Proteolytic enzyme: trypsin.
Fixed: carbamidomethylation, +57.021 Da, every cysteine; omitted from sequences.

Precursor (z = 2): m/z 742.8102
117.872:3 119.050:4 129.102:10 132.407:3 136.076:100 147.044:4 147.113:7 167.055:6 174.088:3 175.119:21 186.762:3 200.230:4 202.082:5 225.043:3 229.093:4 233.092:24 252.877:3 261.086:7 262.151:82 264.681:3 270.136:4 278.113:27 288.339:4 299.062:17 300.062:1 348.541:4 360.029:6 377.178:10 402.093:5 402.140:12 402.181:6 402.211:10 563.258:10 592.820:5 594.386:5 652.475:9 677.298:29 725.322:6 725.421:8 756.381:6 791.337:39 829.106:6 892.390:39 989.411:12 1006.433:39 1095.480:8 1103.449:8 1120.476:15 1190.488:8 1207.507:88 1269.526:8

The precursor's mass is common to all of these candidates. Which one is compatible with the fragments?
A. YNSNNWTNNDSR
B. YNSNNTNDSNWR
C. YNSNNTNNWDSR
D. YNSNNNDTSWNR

(C)
Matched b and y ions by option: 8 for A, 8 for B, 11 for C and 6 for D.

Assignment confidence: almost certain, 99%
Labelled peaks: imm. Y (136.076), int. NS-28 (174.088), y1 (175.119), int. NS (202.082), int. NN (229.093), b2-17 (261.086), y2 (262.151), b2 (278.113), y3 (377.178), y4 (563.258), y5 (677.298), y6 (791.337), y7 (892.390), y8-17 (989.411), y8 (1006.433), y9-17 (1103.449), y9 (1120.476), y10-17 (1190.488), y10 (1207.507)